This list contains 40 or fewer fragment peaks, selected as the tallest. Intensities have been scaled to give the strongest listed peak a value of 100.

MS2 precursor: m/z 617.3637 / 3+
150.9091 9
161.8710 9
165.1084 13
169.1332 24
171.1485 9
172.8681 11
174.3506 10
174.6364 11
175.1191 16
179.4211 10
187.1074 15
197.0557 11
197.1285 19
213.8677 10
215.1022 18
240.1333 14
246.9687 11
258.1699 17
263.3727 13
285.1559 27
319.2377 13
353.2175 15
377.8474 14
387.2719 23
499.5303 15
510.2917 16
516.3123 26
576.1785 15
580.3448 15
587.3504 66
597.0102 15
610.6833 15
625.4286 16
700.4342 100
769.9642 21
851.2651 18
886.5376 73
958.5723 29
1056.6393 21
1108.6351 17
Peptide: VDVPVVGQVASVLAELVR
Assignment confidence: almost certain, 99%
Also possible: n/a
Chemical formula: C83H144N22O25; Calculated monoisotopic mass: 1849.0673 Da; Precursor error: +1.1 ppm; Bonds covered: 9 of 17; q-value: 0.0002; Protein match: Acetolactate synthase (THSYN_25725, A0A2K8UH91); Species: Candidatus Thiodictyon; Measured neutral mass: 1849.069 Da
Peak labels: 175.12 = y1, 387.27 = y3, 516.31 = y4, 587.35 = y5, 700.43 = y6, 886.54 = y8, 1056.64 = y10, 215.10 = b2, 510.29 = b5, 187.11 = a2, 169.13 = internal VP-CO, 197.13 = internal VP, 285.16 = internal VGQ, 353.22 = internal PVVG, 580.34 = internal PVVGQV

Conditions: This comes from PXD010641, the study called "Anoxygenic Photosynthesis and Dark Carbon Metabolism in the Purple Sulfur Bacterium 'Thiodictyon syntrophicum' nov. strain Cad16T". The sample material stems from Candidatus Thiodictyon syntrophicum str. Cad16. The protein sample was treated with trypsin for digestion. For these measurements the instrument was Q Exactive and fragmentation was done by HCD.